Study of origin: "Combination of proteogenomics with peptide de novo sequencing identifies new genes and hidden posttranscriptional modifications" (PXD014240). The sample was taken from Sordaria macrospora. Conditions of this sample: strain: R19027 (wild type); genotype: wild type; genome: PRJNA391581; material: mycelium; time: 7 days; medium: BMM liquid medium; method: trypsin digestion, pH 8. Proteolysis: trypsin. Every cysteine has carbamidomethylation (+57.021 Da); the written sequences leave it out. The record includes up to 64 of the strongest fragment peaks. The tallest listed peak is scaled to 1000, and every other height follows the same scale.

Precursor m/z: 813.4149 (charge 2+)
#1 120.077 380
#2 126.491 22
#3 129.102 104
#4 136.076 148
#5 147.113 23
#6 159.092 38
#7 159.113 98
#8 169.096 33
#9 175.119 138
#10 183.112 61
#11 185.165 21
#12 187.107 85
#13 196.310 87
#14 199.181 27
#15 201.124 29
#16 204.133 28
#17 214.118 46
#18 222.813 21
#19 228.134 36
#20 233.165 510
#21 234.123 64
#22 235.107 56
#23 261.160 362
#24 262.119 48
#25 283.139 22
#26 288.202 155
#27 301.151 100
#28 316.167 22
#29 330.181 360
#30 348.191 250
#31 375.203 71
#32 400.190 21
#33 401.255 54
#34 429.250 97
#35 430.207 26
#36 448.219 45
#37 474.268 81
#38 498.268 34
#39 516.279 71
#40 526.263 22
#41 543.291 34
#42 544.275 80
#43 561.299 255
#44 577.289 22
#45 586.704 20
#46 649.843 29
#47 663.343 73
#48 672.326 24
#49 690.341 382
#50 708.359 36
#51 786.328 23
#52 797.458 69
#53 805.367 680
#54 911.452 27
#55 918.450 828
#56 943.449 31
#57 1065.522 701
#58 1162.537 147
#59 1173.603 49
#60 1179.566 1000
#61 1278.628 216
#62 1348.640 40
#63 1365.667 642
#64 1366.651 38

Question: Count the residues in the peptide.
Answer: A total of 14 residues.

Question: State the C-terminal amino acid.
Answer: Arginine (R).

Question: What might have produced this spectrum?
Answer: {"LFSVNFLDESGEIR": "99%"}

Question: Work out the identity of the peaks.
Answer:
159.113  internal SV-CO
169.096  internal SV-H2O
175.119  y1
187.107  internal SV
214.118  internal VN
233.165  a2
234.123  internal NF-CO
235.107  internal FS
261.160  b2
262.119  internal NF
283.139  internal SVN-H2O
288.202  y2
301.151  internal SVN
330.181  b3-H2O
348.191  b3
375.203  internal NFL
429.250  b4-H2O
448.219  internal FSVN
474.268  y4
543.291  b5-H2O
544.275  b5-NH3
561.299  b5
672.326  y6-H2O
690.341  y6
805.367  y7
918.450  y8
1065.522  b9
1162.537  y10-NH3
1179.566  y10
1278.628  y11
1348.640  y12-NH3
1365.667  y12

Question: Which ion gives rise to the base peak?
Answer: Assignment for m/z 1179.566: y10, i.e. the last 10 residues (NFLDESGEIR), charge 1+.